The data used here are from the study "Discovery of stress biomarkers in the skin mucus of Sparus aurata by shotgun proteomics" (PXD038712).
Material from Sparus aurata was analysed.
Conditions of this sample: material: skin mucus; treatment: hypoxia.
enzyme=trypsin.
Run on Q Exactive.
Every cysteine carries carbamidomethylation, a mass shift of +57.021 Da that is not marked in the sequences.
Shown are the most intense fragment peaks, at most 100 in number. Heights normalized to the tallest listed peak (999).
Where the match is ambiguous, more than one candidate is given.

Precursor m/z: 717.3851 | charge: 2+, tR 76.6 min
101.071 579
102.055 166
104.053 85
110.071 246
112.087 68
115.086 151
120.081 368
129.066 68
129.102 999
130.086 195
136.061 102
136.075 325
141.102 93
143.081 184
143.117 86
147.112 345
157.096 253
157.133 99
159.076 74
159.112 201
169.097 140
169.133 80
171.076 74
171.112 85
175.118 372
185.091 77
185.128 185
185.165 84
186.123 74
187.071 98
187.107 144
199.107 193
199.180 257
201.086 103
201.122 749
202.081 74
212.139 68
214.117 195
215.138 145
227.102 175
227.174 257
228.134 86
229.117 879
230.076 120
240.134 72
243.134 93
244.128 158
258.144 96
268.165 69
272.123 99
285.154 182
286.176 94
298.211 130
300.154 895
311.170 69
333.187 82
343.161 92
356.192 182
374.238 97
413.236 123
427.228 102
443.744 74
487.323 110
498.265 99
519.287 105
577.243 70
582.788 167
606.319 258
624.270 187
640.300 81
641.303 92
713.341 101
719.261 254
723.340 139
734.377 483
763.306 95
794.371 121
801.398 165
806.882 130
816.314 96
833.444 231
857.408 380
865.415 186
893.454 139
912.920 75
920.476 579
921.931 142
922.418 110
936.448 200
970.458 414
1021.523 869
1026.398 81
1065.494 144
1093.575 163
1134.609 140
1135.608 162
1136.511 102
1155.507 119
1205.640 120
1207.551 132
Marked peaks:
mz,ion
175.118,y1
333.187,y3
519.287,y5
606.319,y6
734.377,y7
833.444,y8
920.476,y9
1021.523,y10
1134.609,y11
1205.640,y12
229.117,b2
300.154,b3
413.236,b4
201.122,a2
240.134,internal VSA-H2O
258.144,internal VSA
268.165,internal ALT-H2O
286.176,internal ALT
298.211,internal IAL
101.071,immonium Q
112.087,immonium R-NH3
1135.608,y11+i
Possible peptides: {"DIALTSVQSSVSAR": "99%"}
PTMs: none; Formula: C59H104N18O23; Calculated monoisotopic mass: 1432.7522 Da; Intensity explained: 37%; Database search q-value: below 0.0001; Precursor neutral mass: 1432.756 Da; Order not shown by the fragments: D1-I2, S10-V11, S12-A13